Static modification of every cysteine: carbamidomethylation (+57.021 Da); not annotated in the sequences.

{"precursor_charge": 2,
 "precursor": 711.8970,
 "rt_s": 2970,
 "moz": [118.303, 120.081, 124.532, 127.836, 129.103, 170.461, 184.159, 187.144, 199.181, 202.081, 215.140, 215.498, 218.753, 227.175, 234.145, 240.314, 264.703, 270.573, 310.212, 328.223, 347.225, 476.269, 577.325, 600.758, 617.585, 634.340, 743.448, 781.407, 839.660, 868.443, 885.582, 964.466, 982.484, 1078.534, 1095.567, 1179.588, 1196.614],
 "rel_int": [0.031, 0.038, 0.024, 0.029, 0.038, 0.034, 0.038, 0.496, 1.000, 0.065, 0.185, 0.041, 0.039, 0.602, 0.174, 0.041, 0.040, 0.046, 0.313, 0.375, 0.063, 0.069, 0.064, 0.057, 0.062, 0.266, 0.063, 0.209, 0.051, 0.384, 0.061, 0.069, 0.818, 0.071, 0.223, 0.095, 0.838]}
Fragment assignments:
120.081  F immonium
129.103  y1-H2O
187.144  int IT-CO
199.181  a2
202.081  int NS
215.140  int IT
227.175  b2
234.145  y2
310.212  b3-H2O
328.223  b3
347.225  y3
476.269  y4
634.340  y6
781.407  y7
868.443  y8
964.466  y9-H2O
982.484  y9
1078.534  y10-NH3
1095.567  y10
1179.588  y11-NH3
1196.614  y11
Ranking:
1. IITLNSFGTELSK (0.50)
2. IITINSFGTELSK (0.50)
Measured neutral mass: 1421.779 Da

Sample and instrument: The sample comes from Homo sapiens. Acquired with HCD fragmentation.